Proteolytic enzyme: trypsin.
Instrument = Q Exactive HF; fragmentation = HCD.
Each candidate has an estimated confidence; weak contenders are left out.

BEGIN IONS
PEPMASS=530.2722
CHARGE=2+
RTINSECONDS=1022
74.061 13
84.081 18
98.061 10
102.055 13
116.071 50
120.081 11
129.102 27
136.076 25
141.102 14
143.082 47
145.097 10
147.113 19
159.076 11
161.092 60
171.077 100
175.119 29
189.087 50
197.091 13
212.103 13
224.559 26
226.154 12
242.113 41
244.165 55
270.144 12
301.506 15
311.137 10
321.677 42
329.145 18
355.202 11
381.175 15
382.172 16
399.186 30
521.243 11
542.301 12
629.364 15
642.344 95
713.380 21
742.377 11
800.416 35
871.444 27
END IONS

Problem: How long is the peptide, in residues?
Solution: The peptide is 11 residues long.

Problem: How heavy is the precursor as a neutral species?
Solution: Neutral mass: 1058.530 Da; formula: (m/z − 1.00728) × 2.

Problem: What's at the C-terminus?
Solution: Lysine, K.

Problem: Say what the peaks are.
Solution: {"147.113": "y1+ +K", "244.165": "y2+ +P", "642.344": "y6+", "321.677": "y6++", "713.380": "y7+ +A", "800.416": "y8+ +S", "871.444": "y9+ +A", "189.087": "b2+ +ST", "129.102": "y1-H2O+", "226.154": "y2-H2O+", "355.202": "y3-H2O+", "171.077": "b2-H2O+", "242.113": "b3-H2O+", "329.145": "b4-H2O+", "161.092": "a2+", "159.076": "int AS", "270.144": "int PAT", "399.186": "int PATE", "74.061": "immonium T", "84.081": "immonium K-NH3", "102.055": "immonium E"}

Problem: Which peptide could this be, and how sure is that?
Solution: STASAPATEPK, probability 99%

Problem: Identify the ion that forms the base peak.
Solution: That peak, m/z 171.077, is b2-H2O+: the first 2 residues (ST), charge 1+ after loss of water.

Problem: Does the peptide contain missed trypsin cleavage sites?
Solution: Zero.

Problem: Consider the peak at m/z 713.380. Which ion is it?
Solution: The signal at m/z 713.380 is annotated y7+: the last 7 residues (APATEPK), charge 1+.